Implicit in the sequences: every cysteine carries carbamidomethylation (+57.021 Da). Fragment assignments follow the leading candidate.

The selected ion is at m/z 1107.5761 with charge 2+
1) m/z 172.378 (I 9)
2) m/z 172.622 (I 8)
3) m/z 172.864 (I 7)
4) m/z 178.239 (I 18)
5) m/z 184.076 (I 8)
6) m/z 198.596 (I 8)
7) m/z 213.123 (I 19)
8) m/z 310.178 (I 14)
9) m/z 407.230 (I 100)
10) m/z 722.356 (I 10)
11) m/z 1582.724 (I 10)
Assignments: [(213.123, "y2 +PP"), (310.178, "y3 +P"), (407.230, "y4 +P")]
Match: DLLTNFTLPQEAPQAPAPPPP
Assignment confidence: 60%
Observed mass: 2213.138 Da

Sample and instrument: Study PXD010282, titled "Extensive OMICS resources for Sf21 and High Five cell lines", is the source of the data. Species listed for the study: Spodoptera frugiperda and Trichoplusia ni. Sample details: strain: High Five; material: cells; extract: tryptic peptides, high pH reversed-phase prefractionated; method: MaxQuant Andromeda peak list, HCD FTMS. Protease: trypsin. Where isotope peaks gave a fragment's charge, it was converted to its singly charged m/z.